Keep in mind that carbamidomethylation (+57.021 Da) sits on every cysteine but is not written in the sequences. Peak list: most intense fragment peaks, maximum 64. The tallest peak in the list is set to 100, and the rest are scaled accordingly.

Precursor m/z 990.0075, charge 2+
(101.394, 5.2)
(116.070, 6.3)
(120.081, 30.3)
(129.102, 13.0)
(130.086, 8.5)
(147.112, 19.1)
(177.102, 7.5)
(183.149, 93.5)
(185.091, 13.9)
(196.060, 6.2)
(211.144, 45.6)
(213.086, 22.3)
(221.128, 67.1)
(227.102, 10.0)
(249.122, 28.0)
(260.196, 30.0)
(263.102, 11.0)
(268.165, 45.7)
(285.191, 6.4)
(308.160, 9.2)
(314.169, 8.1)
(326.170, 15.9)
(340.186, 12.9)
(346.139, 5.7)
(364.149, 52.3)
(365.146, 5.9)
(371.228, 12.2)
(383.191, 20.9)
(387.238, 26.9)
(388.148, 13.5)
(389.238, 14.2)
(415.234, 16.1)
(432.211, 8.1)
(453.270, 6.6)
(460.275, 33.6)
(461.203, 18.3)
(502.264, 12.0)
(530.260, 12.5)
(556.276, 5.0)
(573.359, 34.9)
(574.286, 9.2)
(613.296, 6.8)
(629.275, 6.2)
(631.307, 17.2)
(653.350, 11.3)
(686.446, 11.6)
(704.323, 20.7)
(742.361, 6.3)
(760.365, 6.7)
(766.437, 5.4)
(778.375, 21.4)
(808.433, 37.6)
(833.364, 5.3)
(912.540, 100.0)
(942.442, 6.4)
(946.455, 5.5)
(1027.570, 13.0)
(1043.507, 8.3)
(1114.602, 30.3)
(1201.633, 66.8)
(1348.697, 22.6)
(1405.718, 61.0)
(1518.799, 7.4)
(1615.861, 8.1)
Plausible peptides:
* TFDPLGFSSDPEILAELK, high
Calculated monoisotopic mass: 1977.9935 Da | Intensity explained: 87% | From protein: Chlorophyll a-b binding protein, chloroplastic (LOC112282490, A0A2K1KKR9) | Measured neutral mass: 1978.000 Da | Order taken from the database: T1-F2, P11-E12
Assignments: F immonium at 120.081; y(1)-H2O at 129.102; y(1)-NH3 at 130.086; y(1) at 147.112; internal PL-CO at 183.149; internal DP-CO at 185.091; internal PL at 211.144; internal DP at 213.086; a(2) at 221.128; internal PE at 227.102; b(2) at 249.122; y(2) at 260.196; internal FD at 263.102; internal PLG at 268.165; internal LAE at 314.169; internal DPL at 326.170; internal PEI at 340.186; b(3)-H2O at 346.139; b(3) at 364.149; y(3)-H2O at 371.228; internal DPLG at 383.191; y(3) at 389.238; internal PLGF at 415.234; internal PEIL at 453.270; y(4) at 460.275; b(4) at 461.203; internal PLGFS at 502.264; b(5)-H2O at 556.276; y(5) at 573.359; b(5) at 574.286; b(6)-H2O at 613.296; b(6) at 631.307; internal PEILAE at 653.350; y(6) at 686.446; b(7)-H2O at 760.365; b(7) at 778.375; y(15) 2+ at 808.433; y(8) at 912.540; y(9) at 1027.570; y(10) at 1114.602; y(11) at 1201.633; y(12) at 1348.697; y(13) at 1405.718; y(14) at 1518.799; y(15) at 1615.861

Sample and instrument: In terms of species, the sample is from Physcomitrium patens. Sample details: material: protonema; treatment: high light; time: 1 h; mixed genotypes: wild type background (plastid roGFP2 sensor line) and gr1 knockout. Protease used: trypsin. MS/MS on Q Exactive, fragmentation by HCD.